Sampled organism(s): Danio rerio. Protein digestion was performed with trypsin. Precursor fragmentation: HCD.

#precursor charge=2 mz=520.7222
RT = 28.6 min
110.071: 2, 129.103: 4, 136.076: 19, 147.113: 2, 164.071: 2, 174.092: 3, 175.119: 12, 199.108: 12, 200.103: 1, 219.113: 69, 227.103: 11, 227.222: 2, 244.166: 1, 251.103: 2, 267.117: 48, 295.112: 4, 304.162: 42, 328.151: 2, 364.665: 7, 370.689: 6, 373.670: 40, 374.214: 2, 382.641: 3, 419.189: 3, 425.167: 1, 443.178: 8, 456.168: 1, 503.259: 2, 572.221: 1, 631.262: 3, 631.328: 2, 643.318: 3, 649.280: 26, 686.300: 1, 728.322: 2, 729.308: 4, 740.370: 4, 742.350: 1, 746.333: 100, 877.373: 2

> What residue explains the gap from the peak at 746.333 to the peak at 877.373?
With a residue mass of 131.040, methionine (M) matches the gap of 131.040.

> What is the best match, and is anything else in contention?
  YMPETDER: 99%

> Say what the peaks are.
175.119  y(1)
304.162  y(2)
419.189  y(3)
649.280  y(5)
746.333  y(6)
373.670  y(6)²⁺
877.373  y(7)
295.112  b(2)
728.322  y(6)-H2O
729.308  y(6)-NH3
364.665  y(6)-H2O²⁺
267.117  a(2)
199.108  int(PE-CO)
227.103  int(PE)
328.151  int(PET)
443.178  int(PETD)
572.221  int(PETDE)
136.076  immonium Y

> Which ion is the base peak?
Peak m/z 746.333 -> y(6): the last 6 residues (PETDER), charge 1+.

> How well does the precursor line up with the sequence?
Computed m/z 520.7213, giving +1.7 ppm error.